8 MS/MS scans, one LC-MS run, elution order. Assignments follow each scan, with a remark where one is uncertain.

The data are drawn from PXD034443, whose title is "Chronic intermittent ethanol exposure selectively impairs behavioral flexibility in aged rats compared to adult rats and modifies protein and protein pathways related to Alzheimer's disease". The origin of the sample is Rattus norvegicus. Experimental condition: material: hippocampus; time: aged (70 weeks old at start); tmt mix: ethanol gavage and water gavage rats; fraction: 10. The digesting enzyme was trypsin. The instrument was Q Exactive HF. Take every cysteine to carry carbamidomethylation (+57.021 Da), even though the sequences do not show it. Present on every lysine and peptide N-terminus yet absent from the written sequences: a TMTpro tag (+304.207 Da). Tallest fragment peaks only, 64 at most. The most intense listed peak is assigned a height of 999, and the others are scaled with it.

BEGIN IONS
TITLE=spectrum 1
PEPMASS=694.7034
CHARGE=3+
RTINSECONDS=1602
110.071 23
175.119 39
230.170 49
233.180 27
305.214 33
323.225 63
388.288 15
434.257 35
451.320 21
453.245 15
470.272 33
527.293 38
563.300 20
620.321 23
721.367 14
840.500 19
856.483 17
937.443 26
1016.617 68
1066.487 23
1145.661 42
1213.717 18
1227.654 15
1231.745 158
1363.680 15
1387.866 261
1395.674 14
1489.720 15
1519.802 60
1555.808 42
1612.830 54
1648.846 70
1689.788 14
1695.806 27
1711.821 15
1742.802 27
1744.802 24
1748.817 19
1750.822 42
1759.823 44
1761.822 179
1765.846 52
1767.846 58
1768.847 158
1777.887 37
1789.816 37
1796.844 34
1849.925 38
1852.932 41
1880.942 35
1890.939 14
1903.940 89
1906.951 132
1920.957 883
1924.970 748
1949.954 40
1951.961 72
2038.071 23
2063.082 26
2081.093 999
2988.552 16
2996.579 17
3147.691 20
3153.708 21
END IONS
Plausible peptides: {"EEGTSEEGKGPPTR": "90%"}
Calculated mass: 2081.0886 Da; Matched intensity: 12%
Ions assigned: y_1 at 175.119, y_4 at 470.272, y_5 at 527.293, y_7 at 1016.617, y_8 at 1145.661, y_12 at 1519.802, y_13 at 1648.846, b_1 at 434.257, b_2 at 563.300, b_3 at 620.321, b_4 at 721.367, b_6 at 937.443, b_7 at 1066.487, b_9 at 1555.808, b_10 at 1612.830, y_4-17 at 453.245, whole tag at 305.214

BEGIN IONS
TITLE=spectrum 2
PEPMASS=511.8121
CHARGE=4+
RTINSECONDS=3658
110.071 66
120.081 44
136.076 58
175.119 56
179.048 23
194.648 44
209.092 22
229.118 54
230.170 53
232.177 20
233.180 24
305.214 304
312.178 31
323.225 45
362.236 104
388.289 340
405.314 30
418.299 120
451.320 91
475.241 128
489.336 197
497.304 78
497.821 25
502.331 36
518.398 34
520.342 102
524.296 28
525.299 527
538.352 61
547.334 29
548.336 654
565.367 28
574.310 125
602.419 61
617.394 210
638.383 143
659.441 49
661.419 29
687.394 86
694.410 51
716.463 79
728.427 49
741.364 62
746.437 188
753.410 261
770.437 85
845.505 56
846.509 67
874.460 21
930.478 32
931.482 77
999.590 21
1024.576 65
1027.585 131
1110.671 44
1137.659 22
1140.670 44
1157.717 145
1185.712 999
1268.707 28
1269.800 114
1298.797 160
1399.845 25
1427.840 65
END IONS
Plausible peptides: {"GYLDKLEPS[Dehydrated]K": "85%"}
Calculated mass: 2043.2186 Da; Matched intensity: 61%
Ions assigned: y_1 at 451.320, y_2 at 520.342, y_3 at 617.394, y_4 at 746.437, b_1 at 362.236, b_2 at 525.299, b_3 at 638.383, b_4 at 753.410, b_5 at 1185.712, b_6 at 1298.797, b_7 at 1427.840, y_2-18 at 502.331, y_4-18 at 728.427, a_2 at 497.304, a_5 at 1157.717, a_7 at 1399.845, int(LD) at 229.118, int(DK) at 548.336, int(LDK) at 661.419, immonium Y at 136.076, whole tag at 305.214

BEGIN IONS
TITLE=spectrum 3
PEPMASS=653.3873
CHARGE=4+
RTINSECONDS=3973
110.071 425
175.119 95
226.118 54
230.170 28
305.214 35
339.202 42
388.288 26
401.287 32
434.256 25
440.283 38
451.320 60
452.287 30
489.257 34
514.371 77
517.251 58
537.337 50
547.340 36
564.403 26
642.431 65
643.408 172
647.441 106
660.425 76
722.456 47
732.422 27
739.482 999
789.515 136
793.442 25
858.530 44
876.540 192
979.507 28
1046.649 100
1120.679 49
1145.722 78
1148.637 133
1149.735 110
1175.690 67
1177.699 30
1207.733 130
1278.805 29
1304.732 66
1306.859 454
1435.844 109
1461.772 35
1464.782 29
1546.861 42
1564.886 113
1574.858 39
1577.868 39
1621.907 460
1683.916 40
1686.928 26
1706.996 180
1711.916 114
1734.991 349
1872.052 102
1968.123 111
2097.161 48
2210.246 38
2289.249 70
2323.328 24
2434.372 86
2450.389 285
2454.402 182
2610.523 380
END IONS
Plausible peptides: {"Q[Ammonia-loss]VKPYVEEGLHPQIIIR": "70%"}
Ions assigned: y_1 at 175.119, y_3 at 401.287, y_4 at 514.371, y_5 at 642.431, y_6 at 739.482, y_7 at 876.540, y_9 at 1046.649, y_10 at 1175.690, y_11 at 1304.732, b_5 at 1207.733, b_7 at 1435.844, b_8 at 1564.886, b_9 at 1621.907, b_10 at 1734.991, b_11 at 1872.052, b_13 at 2097.161, b_14 at 2210.246, b_15 at 2323.328, y_6-17 at 722.456, a_10 at 1706.996, prec at 2610.523, int(PQ) at 226.118, int(PQI) at 339.202, int(PQII) at 452.287, immonium H at 110.071, whole tag at 305.214

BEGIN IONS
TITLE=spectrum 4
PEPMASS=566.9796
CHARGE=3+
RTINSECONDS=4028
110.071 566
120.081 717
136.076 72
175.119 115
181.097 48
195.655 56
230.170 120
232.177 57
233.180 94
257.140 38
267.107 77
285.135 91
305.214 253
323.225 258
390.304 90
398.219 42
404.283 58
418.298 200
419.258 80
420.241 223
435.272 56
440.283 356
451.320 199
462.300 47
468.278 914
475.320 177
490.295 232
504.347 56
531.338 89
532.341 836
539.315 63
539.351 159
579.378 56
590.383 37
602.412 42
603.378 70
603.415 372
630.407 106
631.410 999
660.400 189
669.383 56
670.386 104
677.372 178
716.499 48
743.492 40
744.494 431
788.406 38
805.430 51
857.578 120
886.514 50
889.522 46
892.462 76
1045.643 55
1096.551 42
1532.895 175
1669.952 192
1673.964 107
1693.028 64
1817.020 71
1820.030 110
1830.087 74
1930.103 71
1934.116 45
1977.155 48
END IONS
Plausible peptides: {"NAIGFSQGGQFLR": "98%"}
Calculated mass: 1697.9174 Da; Matched intensity: 20%; Species: Rattus norvegicus
Ions assigned: y_1 at 175.119, y_3 at 435.272, y_6 at 677.372, y_7 at 805.430, y_8 at 892.462, y_10 at 1096.551, b_1 at 419.258, b_2 at 490.295, b_3 at 603.378, b_4 at 660.400, y_7-17 at 788.406, a_2 at 462.300, immonium F at 120.081, whole tag at 305.214

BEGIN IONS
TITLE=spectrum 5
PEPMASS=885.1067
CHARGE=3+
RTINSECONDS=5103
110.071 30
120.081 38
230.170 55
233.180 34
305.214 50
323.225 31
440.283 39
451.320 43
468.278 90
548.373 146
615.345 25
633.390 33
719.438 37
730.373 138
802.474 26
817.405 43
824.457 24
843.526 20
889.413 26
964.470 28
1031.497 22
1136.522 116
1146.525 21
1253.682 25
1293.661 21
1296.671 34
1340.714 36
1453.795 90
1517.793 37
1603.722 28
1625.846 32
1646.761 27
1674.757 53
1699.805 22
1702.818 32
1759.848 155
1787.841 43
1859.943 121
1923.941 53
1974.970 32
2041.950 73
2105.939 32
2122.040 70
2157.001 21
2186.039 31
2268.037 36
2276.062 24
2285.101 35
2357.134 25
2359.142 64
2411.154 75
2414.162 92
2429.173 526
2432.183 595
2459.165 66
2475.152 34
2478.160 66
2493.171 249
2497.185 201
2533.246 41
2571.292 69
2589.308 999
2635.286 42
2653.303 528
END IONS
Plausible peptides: not identified

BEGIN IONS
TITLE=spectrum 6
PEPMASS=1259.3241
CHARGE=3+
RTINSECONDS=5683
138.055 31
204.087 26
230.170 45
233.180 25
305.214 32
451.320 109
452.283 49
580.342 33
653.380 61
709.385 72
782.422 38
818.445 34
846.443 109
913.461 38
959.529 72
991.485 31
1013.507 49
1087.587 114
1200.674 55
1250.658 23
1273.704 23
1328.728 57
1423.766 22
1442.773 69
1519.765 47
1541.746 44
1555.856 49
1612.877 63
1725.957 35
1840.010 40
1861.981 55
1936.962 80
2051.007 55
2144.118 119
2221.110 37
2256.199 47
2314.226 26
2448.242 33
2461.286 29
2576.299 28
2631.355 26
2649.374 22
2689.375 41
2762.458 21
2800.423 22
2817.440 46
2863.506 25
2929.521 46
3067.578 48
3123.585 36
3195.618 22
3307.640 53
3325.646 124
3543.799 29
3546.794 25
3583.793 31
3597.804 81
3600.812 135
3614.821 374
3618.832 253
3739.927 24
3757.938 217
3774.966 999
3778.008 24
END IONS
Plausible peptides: no reliable match

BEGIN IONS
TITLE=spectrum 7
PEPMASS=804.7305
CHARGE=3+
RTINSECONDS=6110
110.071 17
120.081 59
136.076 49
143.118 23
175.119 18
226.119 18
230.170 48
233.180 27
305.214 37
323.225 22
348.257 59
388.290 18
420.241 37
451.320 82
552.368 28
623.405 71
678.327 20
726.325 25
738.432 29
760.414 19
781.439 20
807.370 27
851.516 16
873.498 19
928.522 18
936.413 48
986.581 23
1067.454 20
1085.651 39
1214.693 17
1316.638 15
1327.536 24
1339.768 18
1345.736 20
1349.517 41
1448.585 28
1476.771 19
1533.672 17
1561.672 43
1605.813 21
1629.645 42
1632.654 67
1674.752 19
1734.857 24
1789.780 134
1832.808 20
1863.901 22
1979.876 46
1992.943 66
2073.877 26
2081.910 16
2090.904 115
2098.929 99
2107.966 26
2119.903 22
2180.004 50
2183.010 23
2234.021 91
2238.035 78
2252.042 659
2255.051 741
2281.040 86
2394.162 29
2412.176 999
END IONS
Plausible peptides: {"DEEEEMMEVLLDATK plus a sodium ion in place of a proton (+21.982 Da), site not determined": "90%"}
Species: Rattus norvegicus
Ions assigned: y_1 at 451.320, y_2 at 552.368, y_3 at 623.405, y_4 at 738.432, y_5 at 851.516, y_8 at 1214.693, y_9 at 1345.736, y_10 at 1476.771, y_11 at 1605.813, y_12 at 1734.857, y_13 at 1863.901, y_14 at 1992.943, b_1 at 420.241, b_3 at 678.327, b_4 at 807.370, b_5 at 936.413, b_6 at 1067.454, b_8 at 1349.517, b_9 at 1448.585, b_10 at 1561.672, b_11 at 1674.752, b_12 at 1789.780, a_10 at 1533.672, prec at 2412.176, whole tag at 305.214

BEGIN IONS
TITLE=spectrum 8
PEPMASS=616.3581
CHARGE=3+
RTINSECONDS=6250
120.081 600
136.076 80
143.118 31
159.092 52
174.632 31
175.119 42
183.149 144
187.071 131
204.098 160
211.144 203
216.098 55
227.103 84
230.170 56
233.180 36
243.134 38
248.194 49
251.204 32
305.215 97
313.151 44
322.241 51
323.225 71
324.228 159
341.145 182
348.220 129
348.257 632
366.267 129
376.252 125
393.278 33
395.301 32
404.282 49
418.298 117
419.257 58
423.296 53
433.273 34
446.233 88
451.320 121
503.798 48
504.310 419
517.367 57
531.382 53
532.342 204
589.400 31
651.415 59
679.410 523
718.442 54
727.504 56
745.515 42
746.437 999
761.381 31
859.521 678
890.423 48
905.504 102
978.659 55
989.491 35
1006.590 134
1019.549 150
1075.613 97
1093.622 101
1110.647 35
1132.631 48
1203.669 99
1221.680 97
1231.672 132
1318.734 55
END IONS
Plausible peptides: {"AQLELFSQPLLVAN": "99%"}
Calculated mass: 1846.0525 Da; Matched intensity: 61%; Species: Rattus norvegicus
Ions assigned: y_2 at 204.098, b_1 at 376.252, b_2 at 504.310, b_4 at 746.437, b_5 at 859.521, b_6 at 1006.590, b_7 at 1093.622, b_8 at 1221.680, b_9 at 1318.734, y_2-17 at 187.071, b_7-18 at 1075.613, b_8-18 at 1203.669, a_1 at 348.257, a_3 at 589.400, a_4 at 718.442, int(PL-28) at 183.149, int(PL) at 211.144, int(SQ) at 216.098, int(LE) at 243.134, int(SQP) at 313.151, int(PLL) at 324.228, int(PLLV) at 423.296, immonium F at 120.081, whole tag at 305.215